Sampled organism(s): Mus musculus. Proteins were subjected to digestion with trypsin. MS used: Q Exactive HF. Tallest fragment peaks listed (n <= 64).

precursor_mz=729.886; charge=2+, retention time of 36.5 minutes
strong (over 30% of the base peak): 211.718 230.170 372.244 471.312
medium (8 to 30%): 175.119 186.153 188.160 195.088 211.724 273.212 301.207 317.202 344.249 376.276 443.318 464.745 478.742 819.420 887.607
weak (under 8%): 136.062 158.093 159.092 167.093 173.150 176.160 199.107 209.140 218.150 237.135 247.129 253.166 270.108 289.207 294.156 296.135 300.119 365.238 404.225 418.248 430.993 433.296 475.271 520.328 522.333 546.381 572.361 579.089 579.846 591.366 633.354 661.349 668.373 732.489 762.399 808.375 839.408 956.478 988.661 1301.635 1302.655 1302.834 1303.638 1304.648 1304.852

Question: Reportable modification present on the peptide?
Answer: The answer is yes: a TMT 6/10/11-plex tag on the N-terminus.

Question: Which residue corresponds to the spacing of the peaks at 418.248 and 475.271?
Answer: gap=57.023; residue=glycine (G); residue mass=57.021

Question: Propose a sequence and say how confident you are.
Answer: [+229.1629]-STGWTGHVAGTR 99%

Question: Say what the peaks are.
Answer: 158.093 (y1-17) | 159.092 (imm. W) | 175.119 (y1) | 230.170 (tag ion) | 289.207 (a1) | 317.202 (b1) | 404.225 (y4) | 418.248 (b2) | 475.271 (b3) | 478.742 (b7^2+) | 633.354 (a4) | 661.349 (b4) | 762.399 (b5) | 819.420 (b6) | 956.478 (b7)

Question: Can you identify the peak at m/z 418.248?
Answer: m/z 418.248 is b2: the first 2 residues (ST), charge 1+.

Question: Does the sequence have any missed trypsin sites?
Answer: None.

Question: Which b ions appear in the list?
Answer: b1, b2, b3, b4, b5, b6 and b7.